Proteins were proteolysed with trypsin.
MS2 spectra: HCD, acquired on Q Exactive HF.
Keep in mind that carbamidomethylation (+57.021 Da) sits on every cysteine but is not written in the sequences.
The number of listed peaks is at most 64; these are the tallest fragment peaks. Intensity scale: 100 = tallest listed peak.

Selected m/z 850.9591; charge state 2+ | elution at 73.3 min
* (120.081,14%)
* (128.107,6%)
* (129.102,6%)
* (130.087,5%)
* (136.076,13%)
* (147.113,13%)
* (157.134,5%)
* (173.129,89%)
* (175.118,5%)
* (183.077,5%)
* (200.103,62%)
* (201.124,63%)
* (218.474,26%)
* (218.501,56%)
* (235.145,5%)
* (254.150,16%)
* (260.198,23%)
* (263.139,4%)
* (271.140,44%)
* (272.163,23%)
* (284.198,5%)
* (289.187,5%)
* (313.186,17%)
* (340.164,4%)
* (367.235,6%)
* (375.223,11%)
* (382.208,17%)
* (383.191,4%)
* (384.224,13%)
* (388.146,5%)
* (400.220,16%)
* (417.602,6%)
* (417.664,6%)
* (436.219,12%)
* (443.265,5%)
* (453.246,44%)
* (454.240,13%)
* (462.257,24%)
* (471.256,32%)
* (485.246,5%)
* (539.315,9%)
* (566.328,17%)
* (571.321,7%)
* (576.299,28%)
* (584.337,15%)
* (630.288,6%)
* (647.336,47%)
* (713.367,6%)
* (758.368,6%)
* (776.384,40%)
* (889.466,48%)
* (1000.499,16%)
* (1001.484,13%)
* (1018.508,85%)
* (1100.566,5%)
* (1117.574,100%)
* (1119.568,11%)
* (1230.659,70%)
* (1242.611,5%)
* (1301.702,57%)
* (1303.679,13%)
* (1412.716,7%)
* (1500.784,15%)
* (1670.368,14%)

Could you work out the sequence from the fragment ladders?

Converting the precursor at m/z 850.9591 (2+) to neutral mass gives 1699.904 Da.

y series read C-terminus first; origin at water plus a proton (19.018):
y1 147.113: +128.095 = K
y2 260.198: +113.085 = L/I
y3 375.223: +115.025 = D
y4 462.257: +87.034 = S
y5 576.299: +114.042 = N
y6 647.336: +71.037 = A
y7 776.384: +129.048 = E
y8 889.466: +113.082 = L/I
y9 1018.508: +129.042 = E
y10 1117.574: +99.066 = V
y11 1230.659: +113.085 = L/I
y12 1301.702: +71.043 = A
y14 1500.784: +199.082 = tentatively A + Q, order unknown
The last y ion falls 200.13 short of MH+, which corresponds to tentatively L/I + S, or T + V, order unknown

The b series goes from the N-terminus, and its starting value is a proton (1.007):
b2 201.124: +200.117 = tentatively L/I + S, or T + V, order unknown
b3 272.163: +71.039 = A
b4 400.220: +128.057 = Q
b5 471.256: +71.036 = A
b6 584.337: +113.081 = L/I

These steps get as far as [gap 200.117]AQALVELEANSDLK, leaving the gaps open. Read L as L or I.

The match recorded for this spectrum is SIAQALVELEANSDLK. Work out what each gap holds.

SI accounts for the 200.117 gap (calc. 200.116).
Total: 1699.899 Da calculated, 1699.904 Da from the precursor.

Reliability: 99%
Peak assignments: 129.102 is y1-H2O+, 130.087 is y1-NH3+, 147.113 is y1+, 173.129 is a2+, 200.103 is int(AQ), 201.124 is b2+, 254.150 is b3-H2O+, 260.198 is y2+, 271.140 is int(AQA), 272.163 is b3+, 284.198 is int(ALV), 313.186 is int(IAQ), 375.223 is y3+, 382.208 is b4-H2O+, 383.191 is b4-NH3+, 384.224 is int(IAQA), 388.146 is int(ANSD), 400.220 is b4+, 443.265 is a5+, 453.246 is b5-H2O+, 462.257 is y4+, 471.256 is b5+, 566.328 is b6-H2O+, 576.299 is y5+, 584.337 is b6+, 647.336 is y6+, 758.368 is y7-H2O+, 776.384 is y7+, 889.466 is y8+, 1000.499 is y9-H2O+, 1001.484 is y9-NH3+, 1018.508 is y9+, 1117.574 is y10+, 1230.659 is y11+, 1301.702 is y12+, 1412.716 is y13-NH3+, 1500.784 is y14+